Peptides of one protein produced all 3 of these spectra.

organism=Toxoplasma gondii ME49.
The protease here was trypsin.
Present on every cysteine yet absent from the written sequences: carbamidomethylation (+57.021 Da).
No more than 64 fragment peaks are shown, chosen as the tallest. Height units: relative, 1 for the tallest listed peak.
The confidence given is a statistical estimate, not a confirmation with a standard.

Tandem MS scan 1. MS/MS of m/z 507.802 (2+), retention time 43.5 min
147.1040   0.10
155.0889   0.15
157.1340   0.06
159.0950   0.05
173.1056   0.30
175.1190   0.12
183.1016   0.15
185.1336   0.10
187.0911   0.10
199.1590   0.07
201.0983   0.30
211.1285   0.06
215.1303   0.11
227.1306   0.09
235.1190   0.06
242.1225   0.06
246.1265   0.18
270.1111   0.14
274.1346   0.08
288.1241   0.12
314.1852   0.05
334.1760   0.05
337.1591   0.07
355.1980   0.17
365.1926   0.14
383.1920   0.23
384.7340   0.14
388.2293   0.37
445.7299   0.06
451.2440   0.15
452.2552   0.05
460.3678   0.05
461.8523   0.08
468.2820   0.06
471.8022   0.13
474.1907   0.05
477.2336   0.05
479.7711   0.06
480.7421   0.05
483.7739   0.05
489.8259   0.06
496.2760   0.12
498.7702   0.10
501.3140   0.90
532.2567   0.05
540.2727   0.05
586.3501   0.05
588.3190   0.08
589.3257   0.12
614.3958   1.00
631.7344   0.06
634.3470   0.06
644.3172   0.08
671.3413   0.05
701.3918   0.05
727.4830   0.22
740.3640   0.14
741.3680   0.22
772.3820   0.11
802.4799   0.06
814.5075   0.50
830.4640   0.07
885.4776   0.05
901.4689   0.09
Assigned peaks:
  175.12 y1
  270.11 b3-H2O
  383.19 b4-H2O
  388.23 y3
  496.28 b5-H2O
  501.31 y4
  614.40 y5
  727.48 y6
  814.51 y7
Proposed peptide: EASLILNVR (99%)

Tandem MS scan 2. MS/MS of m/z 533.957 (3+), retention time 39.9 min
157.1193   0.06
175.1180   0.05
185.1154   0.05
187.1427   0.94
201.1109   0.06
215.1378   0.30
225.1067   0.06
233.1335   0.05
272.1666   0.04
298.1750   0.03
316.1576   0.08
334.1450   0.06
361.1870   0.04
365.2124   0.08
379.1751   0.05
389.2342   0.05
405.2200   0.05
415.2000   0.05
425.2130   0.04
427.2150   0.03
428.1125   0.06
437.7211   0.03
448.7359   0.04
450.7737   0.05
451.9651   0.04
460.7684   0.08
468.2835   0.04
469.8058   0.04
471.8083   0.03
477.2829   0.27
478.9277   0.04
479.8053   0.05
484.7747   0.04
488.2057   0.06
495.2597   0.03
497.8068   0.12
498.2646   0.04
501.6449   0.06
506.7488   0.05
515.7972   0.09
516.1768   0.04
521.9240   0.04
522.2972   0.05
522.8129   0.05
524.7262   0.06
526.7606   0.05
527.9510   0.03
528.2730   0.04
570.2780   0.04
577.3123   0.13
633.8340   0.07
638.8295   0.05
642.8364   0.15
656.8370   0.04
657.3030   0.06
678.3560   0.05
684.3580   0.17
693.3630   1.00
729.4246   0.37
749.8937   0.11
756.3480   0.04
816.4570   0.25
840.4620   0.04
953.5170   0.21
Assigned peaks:
  175.12 y1
  187.14 a2
  215.14 b2
  298.18 b3-H2O
  365.21 y7++
  425.21 internal-TVHS
  427.22 b8-H2O++
  527.95 prec-H2O+++
  528.27 prec-NH3+++
  577.31 y11++
  633.83 y12-H2O++
  642.84 y12++
  656.84 b13++
  684.36 y13-H2O++
  693.36 y13++
  729.42 y7
  749.89 y14++
  816.46 y8
  953.52 y9
Proposed peptide: TLTMTVHSPGSVTLR (99%)

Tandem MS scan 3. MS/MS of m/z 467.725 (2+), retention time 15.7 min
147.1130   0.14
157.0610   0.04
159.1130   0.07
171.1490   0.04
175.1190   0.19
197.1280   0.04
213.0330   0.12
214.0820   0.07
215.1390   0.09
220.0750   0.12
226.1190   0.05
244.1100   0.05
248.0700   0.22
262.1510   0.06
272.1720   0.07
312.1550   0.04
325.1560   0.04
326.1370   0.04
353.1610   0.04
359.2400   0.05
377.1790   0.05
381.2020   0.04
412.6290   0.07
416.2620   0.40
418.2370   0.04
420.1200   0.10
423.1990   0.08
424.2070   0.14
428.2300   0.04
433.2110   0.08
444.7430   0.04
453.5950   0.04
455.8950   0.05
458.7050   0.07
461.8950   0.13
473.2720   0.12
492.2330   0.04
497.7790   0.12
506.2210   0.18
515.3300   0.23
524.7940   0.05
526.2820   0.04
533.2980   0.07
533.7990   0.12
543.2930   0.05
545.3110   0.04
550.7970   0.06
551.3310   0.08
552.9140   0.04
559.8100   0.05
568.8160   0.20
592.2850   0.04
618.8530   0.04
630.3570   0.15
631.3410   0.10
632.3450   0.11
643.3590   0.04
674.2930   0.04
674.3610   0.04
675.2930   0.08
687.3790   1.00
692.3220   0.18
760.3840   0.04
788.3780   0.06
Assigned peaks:
  175.12 y1
  220.08 a2
  248.07 b2
  359.24 y3
  416.26 y4
  420.12 b4
  424.21 y8++
  515.33 y5
  630.36 y6
  687.38 y7
Proposed peptide: SCGDVGALR (99%)

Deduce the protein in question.
SAG-related sequence SRS44 (SRS44, S8EZL1).